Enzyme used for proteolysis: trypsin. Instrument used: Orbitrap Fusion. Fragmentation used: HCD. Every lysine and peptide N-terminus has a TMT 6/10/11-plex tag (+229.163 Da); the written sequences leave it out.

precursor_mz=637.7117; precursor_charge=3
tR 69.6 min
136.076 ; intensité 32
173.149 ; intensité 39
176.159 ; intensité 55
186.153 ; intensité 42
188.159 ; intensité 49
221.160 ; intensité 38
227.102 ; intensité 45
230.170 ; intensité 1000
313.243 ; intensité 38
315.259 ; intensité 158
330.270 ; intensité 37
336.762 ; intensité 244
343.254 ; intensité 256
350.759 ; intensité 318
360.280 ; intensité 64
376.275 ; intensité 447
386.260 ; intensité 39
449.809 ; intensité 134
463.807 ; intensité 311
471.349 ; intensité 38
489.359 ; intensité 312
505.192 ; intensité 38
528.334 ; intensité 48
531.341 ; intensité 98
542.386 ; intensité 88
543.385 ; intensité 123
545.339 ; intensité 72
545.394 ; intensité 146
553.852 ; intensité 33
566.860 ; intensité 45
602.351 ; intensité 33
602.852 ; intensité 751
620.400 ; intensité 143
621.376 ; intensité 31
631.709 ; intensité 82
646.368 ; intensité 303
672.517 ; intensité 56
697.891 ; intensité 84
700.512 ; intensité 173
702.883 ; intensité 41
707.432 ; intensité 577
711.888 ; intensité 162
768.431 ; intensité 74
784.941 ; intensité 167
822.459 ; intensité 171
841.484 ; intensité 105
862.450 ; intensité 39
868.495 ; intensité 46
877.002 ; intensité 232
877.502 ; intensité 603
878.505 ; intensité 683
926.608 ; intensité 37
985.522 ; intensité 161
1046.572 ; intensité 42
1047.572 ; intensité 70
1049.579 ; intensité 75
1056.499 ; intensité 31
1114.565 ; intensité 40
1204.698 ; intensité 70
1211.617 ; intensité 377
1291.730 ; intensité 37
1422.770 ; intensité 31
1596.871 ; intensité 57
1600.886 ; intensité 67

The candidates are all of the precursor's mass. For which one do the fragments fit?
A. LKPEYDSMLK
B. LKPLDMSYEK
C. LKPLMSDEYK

A, LKPEYDSMLK. Match counts for b and y ions: 22 for A, 8 for B and 8 for C.

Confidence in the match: 0.99
Assigned peaks: 230.170 -> tag ion, 602.852 -> b6^2, 707.432 -> y4, 376.275 -> y1, 1211.617 -> y8, 350.759 -> b2^2, 489.359 -> y2, 463.807 -> b4^2, 646.368 -> b7^2, 343.254 -> b1, 700.512 -> b2, 822.459 -> y5, 784.941 -> y9^2, 711.888 -> b8^2, 985.522 -> y6, 315.259 -> a1, 620.400 -> y3, 631.709 -> prec-18^3, 768.431 -> b9^2, 545.339 -> b5^2, 1204.698 -> b6, 672.517 -> a2, 227.102 -> int. PE, 702.883 -> b8-18^2, 1114.565 -> y7, 505.192 -> int. PEYD, 471.349 -> y2-18, 926.608 -> b4, 1291.730 -> b7, 136.076 -> imm(Y), 1422.770 -> b8